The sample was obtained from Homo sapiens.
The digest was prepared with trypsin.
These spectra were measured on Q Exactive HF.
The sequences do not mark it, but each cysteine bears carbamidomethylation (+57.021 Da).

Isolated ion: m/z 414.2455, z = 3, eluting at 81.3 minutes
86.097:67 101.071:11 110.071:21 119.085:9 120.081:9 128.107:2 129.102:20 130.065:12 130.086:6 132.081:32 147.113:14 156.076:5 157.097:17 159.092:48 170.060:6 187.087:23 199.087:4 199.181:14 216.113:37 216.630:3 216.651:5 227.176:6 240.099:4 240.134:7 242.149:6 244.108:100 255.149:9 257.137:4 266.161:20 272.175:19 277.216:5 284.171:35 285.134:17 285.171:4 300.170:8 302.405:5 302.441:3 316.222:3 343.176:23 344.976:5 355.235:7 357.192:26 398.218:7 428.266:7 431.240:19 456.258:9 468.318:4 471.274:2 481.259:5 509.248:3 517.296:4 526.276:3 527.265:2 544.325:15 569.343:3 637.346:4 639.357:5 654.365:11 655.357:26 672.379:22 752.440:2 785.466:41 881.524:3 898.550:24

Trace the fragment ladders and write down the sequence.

Taking the precursor at m/z 414.2455 with its charge of 3+, we get a neutral mass of 1239.715 Da.

y ions in order from the C-terminus, measured from water plus a proton (19.018):
y1 147.113: +128.095 = K
y2 284.171: +137.058 = H
y3 431.240: +147.069 = F
y4 544.325: +113.085 = L/I
y5 672.379: +128.054 = Q
y6 785.466: +113.087 = L/I
y7 898.550: +113.084 = L/I
From the last y ion to the whole peptide (MH+): 342.17 = maybe R + W; order not shown

b series from the N-terminal end, starting value H+ (1.007):
b? 157.097: +156.090 = maybe R, or G + V; order not shown
b? 343.176: +186.079 = W
b? 456.258: +113.082 = L/I
b? 569.343: +113.085 = L/I

Partial sequence: <156.090>WLLQLFHK. L is written for L/I.

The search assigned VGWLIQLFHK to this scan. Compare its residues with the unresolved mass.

VG weighs 156.090, for the gap of 156.090.
The whole peptide comes to 1239.713 Da, against 1239.715 measured.

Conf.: high
Fragment matches: 244.108 -> int. GW | 86.097 -> imm. L/I | 159.092 -> imm. W | 785.466 -> y6 | 216.113 -> int. GW-CO | 284.171 -> y2 | 655.357 -> y5-NH3 | 357.192 -> int. GWL | 898.550 -> y7 | 343.176 -> b3 | 672.379 -> y5 | 110.071 -> imm. H | 129.102 -> a2 | 266.161 -> y2-H2O | 272.175 -> int. WL-CO | 431.240 -> y3 | 157.097 -> b2 | 285.134 -> int. FH | 544.325 -> y4 | 199.181 -> int. LI-CO | 147.113 -> y1 | 101.071 -> imm. Q | 456.258 -> b4 | 120.081 -> imm. F | 300.170 -> int. WL | 428.266 -> a4 | 355.235 -> int. LIQ | 398.218 -> int. LFH | 130.086 -> y1-NH3 | 242.149 -> int. IQ | 227.176 -> int. LI | 257.137 -> int. FH-CO | 468.318 -> int. LIQL | 881.524 -> y7-NH3 | 569.343 -> b5 | 526.276 -> int. QLFH